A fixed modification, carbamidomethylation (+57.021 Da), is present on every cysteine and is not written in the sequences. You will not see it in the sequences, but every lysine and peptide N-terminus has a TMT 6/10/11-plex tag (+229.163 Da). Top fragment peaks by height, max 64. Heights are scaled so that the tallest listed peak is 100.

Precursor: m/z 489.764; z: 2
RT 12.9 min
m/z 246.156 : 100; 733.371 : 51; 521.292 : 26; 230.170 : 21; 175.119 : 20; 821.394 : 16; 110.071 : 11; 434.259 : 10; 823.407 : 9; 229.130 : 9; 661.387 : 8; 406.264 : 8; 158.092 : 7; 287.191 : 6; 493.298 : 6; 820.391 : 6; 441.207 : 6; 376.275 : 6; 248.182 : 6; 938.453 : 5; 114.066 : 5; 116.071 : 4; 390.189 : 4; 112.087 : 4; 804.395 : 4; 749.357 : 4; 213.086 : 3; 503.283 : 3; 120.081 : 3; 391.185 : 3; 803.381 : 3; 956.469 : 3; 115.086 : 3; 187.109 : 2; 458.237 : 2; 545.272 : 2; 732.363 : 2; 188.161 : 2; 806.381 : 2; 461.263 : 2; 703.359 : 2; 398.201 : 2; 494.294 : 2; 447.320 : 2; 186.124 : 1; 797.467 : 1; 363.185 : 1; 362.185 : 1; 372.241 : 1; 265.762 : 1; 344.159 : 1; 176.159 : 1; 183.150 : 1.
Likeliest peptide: GFSPDAR
How sure: very likely
Elemental formula: C40[13C]4H68N11[15N]O13 | Monoisotopic mass: 977.5133 Da | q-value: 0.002 | Taxon: Homo sapiens | Precursor neutral mass: 977.513 Da
Assigned peaks: R-NH3 immonium (112.09), F immonium (120.08), y1-NH3 (158.09), y1 (175.12), internal PD (213.09), y2-NH3 (229.13), tag ion (230.17), y2 (246.16), b1 (287.19), y3-NH3 (344.16), a2 (406.26), b2 (434.26), y4-NH3 (441.21), y4 (458.24), a3 (493.30), b3-H2O (503.28), b3 (521.29), y5 (545.27), b5 (733.37)

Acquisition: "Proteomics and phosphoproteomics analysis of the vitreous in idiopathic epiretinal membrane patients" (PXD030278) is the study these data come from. Source species: Homo sapiens. Conditions of this sample: material: vitreous humor. Cleaved with trypsin. Fragment spectra were generated by HCD and measured on Orbitrap Exploris 480.